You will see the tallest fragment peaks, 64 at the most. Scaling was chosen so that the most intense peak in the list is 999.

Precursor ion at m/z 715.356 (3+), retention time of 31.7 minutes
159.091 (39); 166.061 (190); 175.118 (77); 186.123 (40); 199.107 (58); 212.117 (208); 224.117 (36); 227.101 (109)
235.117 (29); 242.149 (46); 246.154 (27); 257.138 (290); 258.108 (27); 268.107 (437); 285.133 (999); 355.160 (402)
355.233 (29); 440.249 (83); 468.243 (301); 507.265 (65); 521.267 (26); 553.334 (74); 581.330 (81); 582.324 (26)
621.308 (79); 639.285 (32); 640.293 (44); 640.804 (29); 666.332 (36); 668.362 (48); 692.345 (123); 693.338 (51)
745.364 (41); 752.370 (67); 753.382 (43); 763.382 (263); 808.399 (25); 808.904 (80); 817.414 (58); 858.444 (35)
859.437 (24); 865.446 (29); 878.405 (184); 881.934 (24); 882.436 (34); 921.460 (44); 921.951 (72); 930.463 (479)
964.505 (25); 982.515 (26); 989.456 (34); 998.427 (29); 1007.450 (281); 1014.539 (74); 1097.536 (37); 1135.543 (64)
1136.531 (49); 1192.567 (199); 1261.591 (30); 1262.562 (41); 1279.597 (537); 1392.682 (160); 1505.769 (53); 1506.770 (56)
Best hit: FHPEQIISGKEDAANNFAR, 90%; alternatively FHPEQLISGKEDAANNFAR, 10%
These differ only by I and L, which have the same mass.
Explained intensity: 78%
Explained peaks for the first candidate: 175.118 -> y1; 186.123 -> int GK; 199.107 -> int PE-CO; 227.101 -> int PE; 235.117 -> int HP; 242.149 -> int QI; 246.154 -> y2; 257.138 -> a2; 258.108 -> int EQ; 285.133 -> b2; 355.160 -> int PEQ; 355.233 -> int QII; 468.243 -> int PEQI; 507.265 -> y4; 581.330 -> int PEQII; 621.308 -> y5; 639.285 -> b5; 666.332 -> y18+++; 668.362 -> int PEQIIS; 692.345 -> y6; 752.370 -> b6; 753.382 -> y14++; 763.382 -> y7; 808.904 -> y15-NH3++; 817.414 -> y15++; 865.446 -> b7; 878.405 -> y8; 881.934 -> y16++; 882.436 -> y16++ iso1; 921.460 -> y17-H2O++; 921.951 -> y17-NH3++; 930.463 -> y17++; 1007.450 -> y9; 1135.543 -> y10; 1192.567 -> y11; 1261.591 -> y12-H2O; 1262.562 -> y12-NH3; 1279.597 -> y12; 1392.682 -> y13; 1505.769 -> y14; 1506.770 -> y14 iso1

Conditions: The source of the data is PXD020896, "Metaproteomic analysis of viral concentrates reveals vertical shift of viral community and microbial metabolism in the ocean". Experimental condition: organism: marine metagenome; material: seawater viral concentrate; extract: exoproteins 10 kDa to 0.2 µm, TCA/acetone precipitated. Proteins were cut into peptides with trypsin. The peptide ions were fragmented by HCD; the mass spectrometer was Q Exactive.